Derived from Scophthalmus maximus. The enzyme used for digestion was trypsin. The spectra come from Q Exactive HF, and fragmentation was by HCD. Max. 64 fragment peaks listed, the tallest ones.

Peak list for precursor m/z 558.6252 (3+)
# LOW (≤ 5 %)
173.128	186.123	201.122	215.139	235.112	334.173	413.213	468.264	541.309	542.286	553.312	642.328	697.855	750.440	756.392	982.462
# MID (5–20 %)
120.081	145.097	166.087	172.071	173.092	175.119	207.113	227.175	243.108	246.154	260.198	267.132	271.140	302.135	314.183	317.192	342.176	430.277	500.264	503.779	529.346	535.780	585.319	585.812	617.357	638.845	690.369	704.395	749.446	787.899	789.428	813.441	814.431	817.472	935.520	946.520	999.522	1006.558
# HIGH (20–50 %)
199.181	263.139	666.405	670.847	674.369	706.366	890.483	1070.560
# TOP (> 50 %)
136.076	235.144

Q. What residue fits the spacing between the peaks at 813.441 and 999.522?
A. Subtraction gives 186.081, which matches the residue mass of tryptophan (W) (186.079).

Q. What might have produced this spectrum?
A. VYAGNVAWM[+15.9949]HVLAAR (prob. 0.99)

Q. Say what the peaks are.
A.
ion	m/z
y1	175.119
y2	246.154
y3	317.192
y4	430.277
y5	529.346
y6	666.405
y7	813.441
y8	999.522
y8^2+	500.264
y9	1070.560
y9^2+	535.780
y10^2+	585.319
y12^2+	670.847
y13^2+	706.366
y14^2+	787.899
b2	263.139
b3	334.173
y7-64	749.446
y8-64	935.520
y8-64^2+	468.264
y9-64	1006.558
y9-64^2+	503.779
y12-64^2+	638.845
y13-64^2+	674.369
y13-17^2+	697.855
a2	235.144
internal GN	172.071
internal AGN	243.108
internal GNV	271.140
internal AGNV	342.176
Y immonium	136.076

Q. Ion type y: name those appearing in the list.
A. y1, y2, y3, y4, y5, y6, y7, y8, y9, y10, y12, y13 and y14.

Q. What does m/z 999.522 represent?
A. m/z 999.522 is assigned as y8, that is, the last 8 residues (WMHVLAAR), charge 1+.